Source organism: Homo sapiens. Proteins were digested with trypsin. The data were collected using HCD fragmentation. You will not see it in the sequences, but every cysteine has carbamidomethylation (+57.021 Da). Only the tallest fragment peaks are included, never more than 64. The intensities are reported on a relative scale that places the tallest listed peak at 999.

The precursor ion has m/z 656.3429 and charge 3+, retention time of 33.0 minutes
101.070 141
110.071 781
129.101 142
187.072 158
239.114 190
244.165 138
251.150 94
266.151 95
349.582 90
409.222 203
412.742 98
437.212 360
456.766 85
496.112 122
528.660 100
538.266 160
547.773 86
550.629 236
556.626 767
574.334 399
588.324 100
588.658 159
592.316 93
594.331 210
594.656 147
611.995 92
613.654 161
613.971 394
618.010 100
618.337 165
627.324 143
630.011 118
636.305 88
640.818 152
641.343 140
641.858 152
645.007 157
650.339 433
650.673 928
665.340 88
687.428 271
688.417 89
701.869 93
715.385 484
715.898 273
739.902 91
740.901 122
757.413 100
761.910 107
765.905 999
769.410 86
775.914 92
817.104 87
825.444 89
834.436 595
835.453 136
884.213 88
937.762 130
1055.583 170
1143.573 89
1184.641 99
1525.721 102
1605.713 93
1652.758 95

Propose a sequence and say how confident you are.
N(+0.98)AIHTFVQSGSHLAAREK (firm)

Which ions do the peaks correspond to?
101.07: imm. Q, 110.07: imm. H, 129.10: y_1-H2O, 187.07: b_2, 239.11: internal HT, 251.15: internal IH, 409.22: a_4, 412.74: y_7++, 437.21: b_4, 538.27: b_5, 556.63: y_15+++, 574.33: y_5, 592.32: y_11++, 640.82: b_12++, 641.86: y_12++, 650.34: precursor-H2O+++, 650.67: precursor-NH3+++, 687.43: y_6, 715.39: y_13++, 765.91: y_14++, 825.44: y_15-H2O++, 834.44: y_15++, 1055.58: y_10